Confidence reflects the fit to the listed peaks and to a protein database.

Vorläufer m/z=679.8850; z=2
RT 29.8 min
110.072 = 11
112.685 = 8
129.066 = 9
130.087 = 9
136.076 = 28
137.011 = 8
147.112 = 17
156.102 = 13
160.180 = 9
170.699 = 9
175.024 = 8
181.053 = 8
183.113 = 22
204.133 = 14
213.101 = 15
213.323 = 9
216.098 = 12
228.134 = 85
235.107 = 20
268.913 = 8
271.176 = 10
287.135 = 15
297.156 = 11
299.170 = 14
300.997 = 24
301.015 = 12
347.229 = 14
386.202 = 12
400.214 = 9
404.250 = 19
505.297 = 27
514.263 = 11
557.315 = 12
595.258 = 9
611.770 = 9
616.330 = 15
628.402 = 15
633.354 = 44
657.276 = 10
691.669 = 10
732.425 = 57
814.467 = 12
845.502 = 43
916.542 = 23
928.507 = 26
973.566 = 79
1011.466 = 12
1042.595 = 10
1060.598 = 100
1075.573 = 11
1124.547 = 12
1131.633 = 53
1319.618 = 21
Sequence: GAVASGALVQTK[Lactyl]GK (confidence 0.90)
Mods: lactylation on K12
Chemical formula: C58H103N17O20
Calculated monoisotopic mass: 1357.7565 Da
Precursor error: -0.8 ppm
Intensity explained: 64%
Cleavages seen: 12 of 13
Order not fixed by the main ion series: G1-A2
Marked peaks: 1060.598 [y10], 228.134 [b3], 973.566 [y9], 732.425 [y6], 1131.633 [y11], 633.354 [y5], 845.502 [y7], 505.297 [y4], 916.542 [y8], 404.250 [y3], 147.112 [y1], 287.135 [int ASGA], 616.330 [y5-NH3], 299.170 [b4], 204.133 [y2], 216.098 [int ASG], 557.315 [y11-H2O(2+)], 386.202 [b5], 514.263 [b7], 1042.595 [y10-H2O], 271.176 [a4], 129.066 [b2], 130.087 [y1-NH3]

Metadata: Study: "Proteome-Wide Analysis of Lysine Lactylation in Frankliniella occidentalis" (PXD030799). Species sampled: Frankliniella sp. BIOUG14947-G11. Experimental condition: material: whole insect; extract: anti-lactyllysine immunoaffinity enrichment. The proteins had been digested by trypsin. Tandem mass spectra were obtained on Q Exactive HF by means of HCD fragmentation.